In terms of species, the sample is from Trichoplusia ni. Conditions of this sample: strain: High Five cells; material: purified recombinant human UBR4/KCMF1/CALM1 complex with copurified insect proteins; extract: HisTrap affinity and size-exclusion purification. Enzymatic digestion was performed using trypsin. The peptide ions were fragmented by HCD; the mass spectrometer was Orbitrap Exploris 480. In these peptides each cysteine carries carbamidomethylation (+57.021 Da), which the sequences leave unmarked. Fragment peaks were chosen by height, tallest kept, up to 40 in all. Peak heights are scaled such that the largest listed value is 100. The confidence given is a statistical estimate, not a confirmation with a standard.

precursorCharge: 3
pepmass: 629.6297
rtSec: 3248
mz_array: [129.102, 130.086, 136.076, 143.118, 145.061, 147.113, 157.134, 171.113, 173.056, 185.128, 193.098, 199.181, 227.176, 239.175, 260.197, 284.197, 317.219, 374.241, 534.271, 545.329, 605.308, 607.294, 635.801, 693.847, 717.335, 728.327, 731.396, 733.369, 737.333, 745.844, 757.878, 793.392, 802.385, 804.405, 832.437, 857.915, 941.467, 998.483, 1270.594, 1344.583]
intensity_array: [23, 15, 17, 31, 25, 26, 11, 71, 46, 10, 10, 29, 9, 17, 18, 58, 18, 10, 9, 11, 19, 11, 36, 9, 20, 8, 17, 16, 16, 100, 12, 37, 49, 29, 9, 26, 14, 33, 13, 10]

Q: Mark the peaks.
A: 173.056 is b1, 793.392 is y15^2, 147.113 is y1, 857.915 is y16^2, 145.061 is a1, 129.102 is y1-18, 260.197 is y2, 317.219 is y3, 731.396 is y7, 130.086 is y1-17, 757.878 is y14^2, 545.329 is y5, 832.437 is y8, 693.847 is y13^2, 728.327 is b13^2

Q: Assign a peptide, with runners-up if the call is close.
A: (+43.01)-EEAQRPDGETGELDGLK
Confidence: 90%
Runners-up: n/a

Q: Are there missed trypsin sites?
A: It has none.

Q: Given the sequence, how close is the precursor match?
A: Expected m/z 629.6291; deviation +1.0 ppm.

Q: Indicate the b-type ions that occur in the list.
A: b1 and b13.

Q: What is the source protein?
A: Eukaryotic translation initiation factor 3 subunit G (LOC113494963, A0A7E5VLY5), residues 104 to 120.